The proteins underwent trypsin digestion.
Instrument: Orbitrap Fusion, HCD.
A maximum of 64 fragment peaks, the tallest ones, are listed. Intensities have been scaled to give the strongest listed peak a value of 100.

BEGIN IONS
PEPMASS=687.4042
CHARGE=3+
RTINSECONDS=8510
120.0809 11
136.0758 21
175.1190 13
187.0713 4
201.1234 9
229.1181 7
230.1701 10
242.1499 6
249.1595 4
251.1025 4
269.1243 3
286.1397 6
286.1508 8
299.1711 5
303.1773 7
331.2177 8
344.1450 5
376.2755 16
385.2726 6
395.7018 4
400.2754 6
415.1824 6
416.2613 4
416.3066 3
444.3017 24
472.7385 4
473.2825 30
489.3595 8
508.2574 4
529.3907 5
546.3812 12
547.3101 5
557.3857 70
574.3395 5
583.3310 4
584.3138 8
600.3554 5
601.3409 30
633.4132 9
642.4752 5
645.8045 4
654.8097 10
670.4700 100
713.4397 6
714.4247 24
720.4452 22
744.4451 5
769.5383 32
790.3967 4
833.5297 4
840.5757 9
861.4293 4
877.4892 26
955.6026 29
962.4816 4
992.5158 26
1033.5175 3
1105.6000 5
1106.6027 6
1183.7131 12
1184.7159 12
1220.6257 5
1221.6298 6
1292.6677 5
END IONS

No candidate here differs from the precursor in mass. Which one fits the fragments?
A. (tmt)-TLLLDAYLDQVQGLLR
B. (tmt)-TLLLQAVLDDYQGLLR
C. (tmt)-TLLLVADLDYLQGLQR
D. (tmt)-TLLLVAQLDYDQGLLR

Candidate C, (tmt)-TLLLVADLDYLQGLQR. Count the b and y ions that match: 5 for A, 5 for B, 18 for C and 8 for D.

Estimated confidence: 0.99
Fragment matches:
* 136.0758 = Y immonium
* 175.1190 = y1
* 187.0713 = int AD
* 201.1234 = int DL-CO
* 229.1181 = int DL
* 230.1701 = cleaved tag
* 242.1499 = int LQ
* 286.1397 = int VAD
* 286.1508 = y2-NH3
* 299.1711 = int LQG
* 303.1773 = y2
* 331.2177 = b1
* 344.1450 = int DLD
* 415.1824 = int ADLD
* 416.2613 = y3
* 416.3066 = a2
* 444.3017 = b2
* 473.2825 = y4
* 529.3907 = a3
* 557.3857 = b3
* 584.3138 = y5-NH3
* 601.3409 = y5
* 642.4752 = a4
* 670.4700 = b4
* 714.4247 = y6
* 769.5383 = b5
* 840.5757 = b6
* 877.4892 = y7
* 955.6026 = b7
* 992.5158 = y8
* 1105.6000 = y9
* 1106.6027 = y9 13C
* 1183.7131 = b9
* 1184.7159 = b9 13C
* 1220.6257 = y10
* 1221.6298 = y10 13C